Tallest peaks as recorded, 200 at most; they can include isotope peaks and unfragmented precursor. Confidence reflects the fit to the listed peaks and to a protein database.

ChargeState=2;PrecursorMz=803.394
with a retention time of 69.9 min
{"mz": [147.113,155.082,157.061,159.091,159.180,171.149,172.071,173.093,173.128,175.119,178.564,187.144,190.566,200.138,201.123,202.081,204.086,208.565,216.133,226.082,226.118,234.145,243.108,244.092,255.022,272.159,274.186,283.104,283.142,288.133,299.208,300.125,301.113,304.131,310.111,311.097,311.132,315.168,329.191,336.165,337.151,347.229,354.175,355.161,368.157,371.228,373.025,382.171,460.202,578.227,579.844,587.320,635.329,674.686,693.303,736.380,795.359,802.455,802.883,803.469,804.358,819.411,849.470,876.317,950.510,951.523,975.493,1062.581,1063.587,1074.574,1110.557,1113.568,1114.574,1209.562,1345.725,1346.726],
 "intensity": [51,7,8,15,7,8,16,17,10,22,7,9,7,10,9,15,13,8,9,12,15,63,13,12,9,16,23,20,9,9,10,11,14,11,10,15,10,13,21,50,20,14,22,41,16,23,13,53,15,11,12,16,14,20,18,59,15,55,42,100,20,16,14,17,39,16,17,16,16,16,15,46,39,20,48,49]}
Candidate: GNSSFYTLTSSNISK (very strong, 99%)
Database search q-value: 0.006 | Stretches of unproven order: G1-N2, S3-F5, S10-N12
Matched peaks: [(147.113, "y1"), (172.071, "b2"), (216.133, "y2-H2O"), (234.145, "y2"), (315.168, "SNI internal"), (347.229, "y3"), (635.329, "y6"), (736.380, "y7"), (849.470, "y8"), (950.510, "y9"), (1113.568, "y10"), (1114.574, "y10 isotope")]

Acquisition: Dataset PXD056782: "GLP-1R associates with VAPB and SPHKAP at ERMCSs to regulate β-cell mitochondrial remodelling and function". Species: Rattus norvegicus. Sample details: material: beta cell line (insulinoma cells); extract: anti-FLAG co-immunoprecipitate, on-bead tryptic digest. Protease: trypsin. MS2 spectra: HCD, acquired on Q Exactive.